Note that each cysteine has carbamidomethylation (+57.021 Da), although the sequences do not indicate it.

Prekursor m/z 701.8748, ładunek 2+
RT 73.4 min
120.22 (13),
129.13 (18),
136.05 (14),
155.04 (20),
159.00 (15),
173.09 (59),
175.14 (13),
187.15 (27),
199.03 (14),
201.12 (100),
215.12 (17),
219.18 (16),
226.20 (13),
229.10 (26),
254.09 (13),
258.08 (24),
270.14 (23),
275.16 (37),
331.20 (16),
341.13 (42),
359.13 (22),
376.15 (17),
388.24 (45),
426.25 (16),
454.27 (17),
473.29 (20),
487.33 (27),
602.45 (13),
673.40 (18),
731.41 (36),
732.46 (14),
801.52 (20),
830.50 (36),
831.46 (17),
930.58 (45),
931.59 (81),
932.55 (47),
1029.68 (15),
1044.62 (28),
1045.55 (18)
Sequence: AEGTITVEDVLGAK (prob. 0.99)
Share of listed intensity explained: 67%; Backbone bonds with an ion: 10 of 13; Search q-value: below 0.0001; Neutral mass: 1401.735 Da
Fragment assignments:
201.12 b2+
931.59 y9+
173.09 a2+
932.55 y9+ iso1
388.24 y4+
341.13 b4-H2O+
275.16 y3+
830.50 y8+
731.41 y7+
1044.62 y10+
487.33 y5+
258.08 b3+
359.13 b4+
801.52 b8+
1045.55 y10+ iso1
129.13 y1-H2O+
831.46 y8+ iso1
454.27 b5-H2O+
331.20 a4+
732.46 y7+ iso1
602.45 y6+

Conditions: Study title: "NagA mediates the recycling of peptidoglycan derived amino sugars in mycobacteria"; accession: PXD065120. Organism of origin: Mycolicibacterium smegmatis. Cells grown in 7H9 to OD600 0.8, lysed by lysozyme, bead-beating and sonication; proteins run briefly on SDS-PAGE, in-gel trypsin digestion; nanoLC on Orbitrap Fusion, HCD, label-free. The sample: material: whole cells; medium: Middlebrook 7H9; time: mid-exponential phase (OD600 0.8); genotype: nagA deletion mutant. The sample was digested using trypsin. MS used: Orbitrap Fusion. MS2 resolution: low (0.5 m/z tolerance).